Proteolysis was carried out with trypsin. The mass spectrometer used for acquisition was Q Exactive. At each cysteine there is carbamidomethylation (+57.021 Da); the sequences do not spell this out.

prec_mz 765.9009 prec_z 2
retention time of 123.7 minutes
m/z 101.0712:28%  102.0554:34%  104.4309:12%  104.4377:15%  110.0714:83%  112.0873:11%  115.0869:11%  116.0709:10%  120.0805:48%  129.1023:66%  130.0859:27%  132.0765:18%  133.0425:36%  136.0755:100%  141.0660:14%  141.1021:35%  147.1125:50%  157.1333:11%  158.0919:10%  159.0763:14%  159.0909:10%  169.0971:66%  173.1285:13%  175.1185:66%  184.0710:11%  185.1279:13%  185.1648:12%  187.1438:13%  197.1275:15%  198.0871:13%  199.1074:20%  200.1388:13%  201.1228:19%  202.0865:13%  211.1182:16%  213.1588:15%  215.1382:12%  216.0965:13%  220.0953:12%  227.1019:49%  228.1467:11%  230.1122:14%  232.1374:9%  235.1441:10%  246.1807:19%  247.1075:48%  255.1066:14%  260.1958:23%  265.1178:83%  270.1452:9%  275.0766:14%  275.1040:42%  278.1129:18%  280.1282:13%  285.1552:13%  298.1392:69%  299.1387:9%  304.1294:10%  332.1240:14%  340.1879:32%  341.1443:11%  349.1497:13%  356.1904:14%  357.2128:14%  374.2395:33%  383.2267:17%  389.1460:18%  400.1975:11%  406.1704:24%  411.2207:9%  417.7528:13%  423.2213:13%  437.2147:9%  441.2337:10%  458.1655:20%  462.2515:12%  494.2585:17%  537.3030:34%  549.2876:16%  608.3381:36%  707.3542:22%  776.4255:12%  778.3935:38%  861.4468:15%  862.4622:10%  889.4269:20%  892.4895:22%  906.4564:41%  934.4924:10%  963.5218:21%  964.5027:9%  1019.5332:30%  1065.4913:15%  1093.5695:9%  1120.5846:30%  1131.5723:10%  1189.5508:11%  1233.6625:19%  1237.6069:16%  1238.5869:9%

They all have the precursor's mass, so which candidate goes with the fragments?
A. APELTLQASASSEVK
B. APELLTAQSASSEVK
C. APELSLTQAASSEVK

APELTLQASASSEVK, listed as A.

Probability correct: 0.99
Labelled peaks: 147.1125 y1, 246.1807 y2, 462.2515 y4, 549.2876 y5, 707.3542 y7, 778.3935 y8, 906.4564 y9, 1019.5332 y10, 1120.5846 y11, 1233.6625 y12, 169.0971 b2, 298.1392 b3, 411.2207 b4, 129.1023 y1-H2O, 130.0859 y1-NH3, 357.2128 y3-H2O, 889.4269 y9-NH3, 608.3381 y12-H2O^2, 280.1282 b3-H2O, 494.2585 b5-H2O, 964.5027 b10-H2O, 141.1021 a2, 270.1452 a3, 383.2267 a4, 230.1122 internal-ASA, 340.1879 internal-PEL, 441.2337 internal-PELT, 101.0712 immonium Q, 102.0554 immonium E
Probable co-eluting peptide: EYGGCAGNIAYNLK, 2+, precursor 765.35. Ions: 260.1958 y2, 374.2395 y3, 537.3030 y4, 892.4895 y8, 963.5218 y9